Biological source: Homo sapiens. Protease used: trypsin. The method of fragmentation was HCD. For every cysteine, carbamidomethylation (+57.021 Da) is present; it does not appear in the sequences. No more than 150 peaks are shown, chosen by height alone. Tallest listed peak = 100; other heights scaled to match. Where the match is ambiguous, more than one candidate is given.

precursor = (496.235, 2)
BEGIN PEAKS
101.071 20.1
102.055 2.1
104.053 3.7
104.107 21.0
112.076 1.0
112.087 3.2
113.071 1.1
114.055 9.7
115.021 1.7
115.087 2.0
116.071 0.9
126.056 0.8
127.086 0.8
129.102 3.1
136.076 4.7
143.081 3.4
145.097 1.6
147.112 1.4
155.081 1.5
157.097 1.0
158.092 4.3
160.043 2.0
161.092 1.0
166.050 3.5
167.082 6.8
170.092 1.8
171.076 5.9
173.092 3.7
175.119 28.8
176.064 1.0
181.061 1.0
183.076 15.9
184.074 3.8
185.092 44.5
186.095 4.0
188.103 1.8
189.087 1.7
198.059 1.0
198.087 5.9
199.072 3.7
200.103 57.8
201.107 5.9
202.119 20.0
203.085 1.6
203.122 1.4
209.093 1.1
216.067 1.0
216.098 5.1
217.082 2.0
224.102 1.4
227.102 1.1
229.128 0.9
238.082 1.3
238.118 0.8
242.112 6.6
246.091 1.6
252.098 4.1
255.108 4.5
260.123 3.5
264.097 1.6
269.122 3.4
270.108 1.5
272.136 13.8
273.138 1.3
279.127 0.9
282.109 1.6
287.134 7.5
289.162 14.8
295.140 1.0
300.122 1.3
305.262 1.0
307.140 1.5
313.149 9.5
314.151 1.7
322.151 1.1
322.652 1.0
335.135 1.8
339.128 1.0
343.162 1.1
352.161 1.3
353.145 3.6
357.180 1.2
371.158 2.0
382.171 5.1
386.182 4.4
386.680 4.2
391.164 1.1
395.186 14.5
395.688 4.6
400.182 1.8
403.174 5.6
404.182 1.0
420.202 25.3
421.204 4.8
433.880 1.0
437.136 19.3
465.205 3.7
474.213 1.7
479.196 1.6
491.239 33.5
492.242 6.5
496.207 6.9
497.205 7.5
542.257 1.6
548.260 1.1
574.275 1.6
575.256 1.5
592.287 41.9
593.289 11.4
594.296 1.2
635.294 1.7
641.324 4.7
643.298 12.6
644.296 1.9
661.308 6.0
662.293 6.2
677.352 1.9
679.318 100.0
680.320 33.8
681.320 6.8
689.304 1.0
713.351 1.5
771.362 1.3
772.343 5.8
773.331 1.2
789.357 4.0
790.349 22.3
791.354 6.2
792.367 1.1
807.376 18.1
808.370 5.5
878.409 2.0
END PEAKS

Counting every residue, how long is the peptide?
The peptide has 9 residues.

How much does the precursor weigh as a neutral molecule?
990.455 Da, from (m/z − 1.00728) × 2.

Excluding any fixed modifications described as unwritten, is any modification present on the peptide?
Yes, list acetylation on the N-terminus.

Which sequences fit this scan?
(ac)-AAQSTAMNR
Confidence: almost certain

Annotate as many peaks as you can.
101.071: Imm-Q
104.053: Imm-M
112.087: Imm-R-NH3
114.055: b1
145.097: internal TA-CO
155.081: internal TA-H2O
157.097: a2
158.092: y1-NH3
161.092: internal ST-CO
167.082: b2-H2O
171.076: internal ST-H2O
173.092: internal TA
175.119: y1
185.092: b2
186.095: b2 13C
188.103: internal QS-CO
189.087: internal ST
198.087: internal QS-H2O
200.103: internal AQ
201.107: internal AQ 13C
203.085: internal AM
216.098: internal QS
242.112: internal STA-H2O
246.091: internal MN
260.123: internal STA
269.122: internal AQS-H2O
272.136: y2-NH3
273.138: y2-NH3 13C
287.134: internal AQS
289.162: y2
295.140: b3-H2O
313.149: b3
314.151: b3 13C
382.171: b4-H2O
391.164: internal STAM
395.186: y7-H2O++
395.688: y7-H2O++ 13C
400.182: b4
403.174: y3-NH3
420.202: y3
421.204: y3 13C
474.213: y4-NH3
491.239: y4
492.242: y4 13C
574.275: y5-H2O
575.256: y5-NH3
592.287: y5
593.289: y5 13C
594.296: y5 13C2
661.308: y6-H2O
662.293: y6-NH3
679.318: y6
680.320: y6 13C
681.320: y6 13C2
790.349: y7-NH3
791.354: y7-NH3 13C
807.376: y7
878.409: y8